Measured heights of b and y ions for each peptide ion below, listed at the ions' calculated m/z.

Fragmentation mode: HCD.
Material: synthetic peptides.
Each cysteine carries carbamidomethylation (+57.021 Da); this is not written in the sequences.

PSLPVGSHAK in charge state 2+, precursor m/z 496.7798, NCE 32
147.1128 [3] [y1]
185.0921 [42] [b2]
218.1499 [3] [y2]
298.1761 [8] [b3]
348.1954 [16] [y7++]
355.2088 [9] [y3]
388.2085 [2] [b8++]
395.2289 [1] [b4]
404.7374 [3] [y8++]
442.2408 [4] [y4]
499.2623 [17] [y5]
598.3307 [10] [y6]
695.3835 [100] [y7]
808.4676 [11] [y8]
895.4996 [17] [y9]

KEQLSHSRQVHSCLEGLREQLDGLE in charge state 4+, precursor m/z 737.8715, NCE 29
148.0604 [55] [y1]
258.1448 [3] [b2]
261.1445 [9] [y2]
318.1660 [1] [y3]
386.2034 [1] [b3]
444.2373 [3] [b11+++]
473.2480 [3] [b12+++]
526.5916 [3] [b13+++]
564.2863 [3] [b14+++]
586.3195 [1] [b5]
597.3229 [5] [b10++]
607.3005 [7] [b15+++]
665.8524 [11] [b11++]
709.3684 [4] [b12++]
716.0360 [4] [b18+++]
759.0502 [3] [b19+++]
789.3837 [3] [b13++]
801.7364 [18] [b20+++]
839.4311 [8] [b21+++]
845.9257 [3] [b14++]
877.7734 [24] [b22+++]
878.4202 [23] [y15++]
896.7805 [100] [b23+++]
897.7805 [22] [y23+++]
910.4470 [3] [b15++]
934.4752 [23] [b24+++]
1129.5848 [3] [y10]
1344.6671 [7] [b23++]

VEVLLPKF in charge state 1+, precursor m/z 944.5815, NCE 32
229.1183 [37] [b2]
294.1812 [18] [y2]
328.1867 [83] [b3]
391.2340 [100] [y3]
441.2708 [42] [b4]
504.3181 [15] [y4]
554.3548 [6] [b5]
617.4021 [4] [y5]
651.4076 [2] [b6]
716.4705 [3] [y6]

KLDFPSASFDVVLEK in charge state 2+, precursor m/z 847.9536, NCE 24
147.1128 [24] [y1]
242.1863 [10] [b2]
276.1554 [26] [y2]
357.2133 [36] [b3]
389.2395 [23] [y3]
488.3079 [20] [y4]
504.2816 [43] [b4]
587.3763 [19] [y5]
596.3164 [11] [y11++]
604.3033 [21] [b11++]
653.8375 [11] [b12++]
774.9009 [7] [b14++]
783.9061 [7] [y14++]
1094.5729 [13] [y10]
1108.5310 [18] [b10]
1191.6256 [100] [y11]
1207.5994 [17] [b11]
1306.6677 [30] [b12]
1338.6940 [21] [y12]
1419.7518 [13] [b13]
1453.7209 [22] [y13]
1548.7944 [23] [b14]
1566.8051 [10] [y14]

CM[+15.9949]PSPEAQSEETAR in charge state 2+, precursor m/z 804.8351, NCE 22
175.1190 [3] [y1]
308.0733 [86] [b2]
347.2037 [2] [y3]
476.2463 [2] [y4]
492.1581 [23] [b4]
559.2596 [4] [y10++]
605.2889 [2] [y5]
651.3021 [43] [y12++]
692.3210 [7] [y6]
718.2535 [3] [b6]
724.8198 [4] [y13++]
789.2906 [3] [b7]
820.3795 [7] [y7]
891.4166 [6] [y8]
917.3492 [3] [b8]
1117.5120 [39] [y10]
1204.5441 [3] [y11]
1262.4664 [2] [b11]
1301.5968 [100] [y12]

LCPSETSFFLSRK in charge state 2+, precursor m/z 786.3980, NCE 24
147.1128 [1] [y1]
274.1220 [32] [b2]
390.2459 [2] [y3]
503.3300 [2] [y4]
649.8406 [100] [y11++]
729.8559 [17] [y12++]
797.4669 [2] [y6]
884.4988 [3] [y7]
985.5466 [4] [y8]
1114.5891 [3] [y9]
1201.6212 [2] [y10]
1298.6740 [57] [y11]

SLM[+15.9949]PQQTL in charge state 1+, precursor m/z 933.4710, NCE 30
132.1019 [4] [y1]
201.1234 [5] [b2]
233.1496 [3] [y2]
348.1588 [17] [b3]
361.2082 [21] [y3]
445.2115 [1] [b4]
489.2667 [4] [y4]
573.2701 [7] [b5]
586.3195 [100] [y5]
701.3287 [6] [b6]
733.3549 [6] [y6]
802.3763 [3] [b7]

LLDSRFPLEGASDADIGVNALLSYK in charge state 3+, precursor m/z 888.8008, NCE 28
147.1128 [9] [y1]
227.1754 [15] [b2]
310.1761 [10] [y2]
342.2024 [5] [b3]
397.2082 [35] [y3]
415.2320 [3] [b7++]
510.2922 [25] [y4]
536.2953 [3] [b9++]
539.3188 [3] [y10++]
564.8060 [12] [b10++]
585.3355 [15] [b5]
600.3246 [9] [b11++]
623.3763 [11] [y5]
643.8406 [4] [b12++]
694.4134 [10] [y6]
701.3541 [8] [b13++]
732.4039 [24] [b6]
736.8726 [5] [b14++]
794.3861 [13] [b15++]
808.4564 [34] [y7]
829.4567 [5] [b7]
850.9282 [4] [b16++]
879.4388 [2] [b17++]
907.5247 [19] [y8]
942.5407 [19] [b8]
964.5462 [100] [y9]
1021.5131 [4] [b20++]
1071.5834 [26] [b9]
1077.6302 [22] [y10]
1128.6047 [7] [b10]
1192.6572 [24] [y11]
1199.6418 [17] [b11]
1219.6135 [3] [y23++]
1263.6943 [9] [y12]
1286.6740 [4] [b12]
1378.7213 [7] [y13]
1401.7009 [5] [b13]
1465.7533 [8] [y14]
1472.7380 [3] [b14]
1587.7649 [11] [b15]

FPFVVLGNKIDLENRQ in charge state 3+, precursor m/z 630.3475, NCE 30
147.0764 [16] [y1]
245.1284 [87] [b2]
303.1775 [3] [y2]
330.1772 [1] [y5++]
392.1969 [28] [b3]
417.2205 [22] [y3]
491.2653 [19] [b4]
508.2802 [9] [y8++]
546.2631 [22] [y4]
558.3342 [4] [b10++]
565.3016 [6] [y9++]
590.3337 [11] [b5]
593.8124 [48] [y10++]
615.8477 [5] [b11++]
650.3544 [68] [y11++]
659.3471 [36] [y5]
699.8886 [100] [y12++]
703.4178 [7] [b6]
749.4229 [82] [y13++]
760.4392 [3] [b7]
774.3741 [86] [y6]
822.9570 [86] [y14++]
871.4834 [26] [y15++]
871.9830 [21] [b15++]
874.4822 [2] [b8]
887.4581 [42] [y7]
1002.5771 [3] [b9]
1015.5531 [6] [y8]
1129.5961 [2] [y9]
1186.6174 [13] [y10]
1299.7015 [6] [y11]
1398.7699 [2] [y12]

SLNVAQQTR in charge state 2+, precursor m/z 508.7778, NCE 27
175.1190 [3] [y1]
201.1234 [27] [b2]
276.1666 [6] [y2]
315.1663 [36] [b3]
351.6983 [1] [y6++]
404.2252 [10] [y3]
408.7198 [8] [y7++]
414.2347 [10] [b4]
465.2618 [2] [y8++]
485.2718 [3] [b5]
532.2838 [29] [y4]
603.3209 [100] [y5]
702.3893 [26] [y6]
816.4323 [53] [y7]

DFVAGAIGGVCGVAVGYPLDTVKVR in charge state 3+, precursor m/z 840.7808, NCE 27
175.1190 [13] [y1]
263.1026 [71] [b2]
362.1711 [48] [b3]
433.2082 [11] [b4]
464.2847 [6] [y8++]
490.2296 [13] [b5]
561.2667 [36] [b6]
574.3271 [4] [y10++]
602.3984 [8] [y5]
659.3799 [5] [y12++]
674.3508 [12] [b7]
737.4248 [6] [y14++]
817.4402 [14] [y15++]
895.4851 [30] [y17++]
923.9958 [100] [y18++]
927.5622 [40] [y8]
980.5378 [54] [y19++]
1016.0564 [17] [y20++]
1044.5671 [64] [y21++]
1080.0857 [74] [y22++]
1090.6255 [6] [y9]
1129.6199 [10] [y23++]
1147.6470 [40] [y10]
1246.7155 [18] [y11]
1317.7526 [25] [y12]
1416.8209 [3] [y13]
1473.8424 [4] [y14]

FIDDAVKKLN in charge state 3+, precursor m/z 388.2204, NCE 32
133.0608 [31] [y1]
246.1448 [7] [y2]
261.1598 [7] [b2]
336.7238 [22] [y6++]
374.2398 [53] [y3]
394.2372 [47] [y7++]
451.7507 [75] [y8++]
502.3347 [100] [y4]
508.2928 [29] [y9++]
601.4032 [30] [y5]
672.4403 [22] [y6]
787.4672 [12] [y7]
902.4942 [33] [y8]

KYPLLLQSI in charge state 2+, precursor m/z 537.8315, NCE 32
132.1019 [65] [y1]
219.1339 [100] [y2]
292.1656 [15] [b2]
308.1969 [4] [b5++]
347.1925 [10] [y3]
364.7389 [4] [b6++]
502.3024 [17] [b4]
615.3865 [70] [b5]
728.4705 [37] [b6]
783.4974 [9] [y7]
856.5291 [22] [b7]
943.5612 [12] [b8]